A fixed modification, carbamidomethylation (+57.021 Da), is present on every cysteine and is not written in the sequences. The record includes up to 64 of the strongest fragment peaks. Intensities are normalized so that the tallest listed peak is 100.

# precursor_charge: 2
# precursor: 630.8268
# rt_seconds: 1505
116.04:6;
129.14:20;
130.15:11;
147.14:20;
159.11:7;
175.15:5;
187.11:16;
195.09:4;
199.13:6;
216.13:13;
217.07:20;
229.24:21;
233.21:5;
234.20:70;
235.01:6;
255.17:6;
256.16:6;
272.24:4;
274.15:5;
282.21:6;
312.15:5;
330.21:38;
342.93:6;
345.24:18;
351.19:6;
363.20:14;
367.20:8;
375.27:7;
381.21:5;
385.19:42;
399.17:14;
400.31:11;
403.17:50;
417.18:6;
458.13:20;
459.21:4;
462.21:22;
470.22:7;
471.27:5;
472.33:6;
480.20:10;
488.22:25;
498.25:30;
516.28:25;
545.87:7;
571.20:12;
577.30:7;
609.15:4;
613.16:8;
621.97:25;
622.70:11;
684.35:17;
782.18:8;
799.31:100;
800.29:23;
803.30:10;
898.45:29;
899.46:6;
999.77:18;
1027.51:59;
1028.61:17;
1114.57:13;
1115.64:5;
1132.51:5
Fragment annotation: [(147.14, "y1 +K"), (234.20, "y2 +S"), (363.20, "y3 +E"), (462.21, "y4 +V"), (577.30, "y5 +D"), (803.30, "y7 +LL"), (272.24, "b2 +RD"), (458.13, "b4 +AD"), (571.20, "b5 +L"), (684.35, "b6 +L"), (799.31, "b7 +D"), (898.45, "b8 +V"), (1027.51, "b9 +E"), (1114.57, "b10 +S"), (216.13, "y2-18"), (217.07, "y2-17"), (345.24, "y3-18"), (255.17, "b2-17"), (129.14, "a1"), (621.97, "precursor-18^2"), (459.21, "b4 iso1"), (800.29, "b7 iso1"), (899.46, "b8 iso1"), (1028.61, "b9 iso1"), (1115.64, "b10 iso1")]
Sequence: RDADLLDVESK (99%)
Matched intensity: 54%; Source protein: Pleckstrin homology-like domain family B member 2 (PHLDB2, Q86SQ0); Protein positions: 710-720; Organism: Homo sapiens

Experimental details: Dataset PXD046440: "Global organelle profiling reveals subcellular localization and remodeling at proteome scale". Species listed for the study: Homo sapiens and Human coronavirus OC43. Sample conditions: strain: HEK293; material: cells. Enzymatic digestion was performed using trypsin. These are HCD spectra acquired on Orbitrap Fusion Lumos. Low-resolution MS/MS; allow 0.5 m/z on fragment masses.